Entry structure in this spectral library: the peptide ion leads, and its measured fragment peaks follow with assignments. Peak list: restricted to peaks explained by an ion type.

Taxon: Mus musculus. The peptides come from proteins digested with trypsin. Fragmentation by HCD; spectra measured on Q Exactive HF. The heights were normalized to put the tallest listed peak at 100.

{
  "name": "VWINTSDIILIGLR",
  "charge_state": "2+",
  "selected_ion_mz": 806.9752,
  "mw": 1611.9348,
  "mz": [159.092, 175.119, 258.160, 286.154, 311.171, 329.182, 345.225, 458.307, 571.391, 684.476, 797.560, 912.584, 999.616, 1100.663, 1196.696, 1197.689, 1214.709, 1327.794],
  "y": [17, 20, 40, 100, 8, 10, 21, 10, 16, 15, 23, 18, 28, 26, 7, 15, 65, 43],
  "ann": ["W immonium", "y1", "a2", "b2", "internal INT-H2O", "internal INT", "y3", "y4", "y5", "y6", "y7", "y8", "y9", "y10", "y11-H2O", "y11-NH3", "y11", "y12"]
}
Match confidence: confident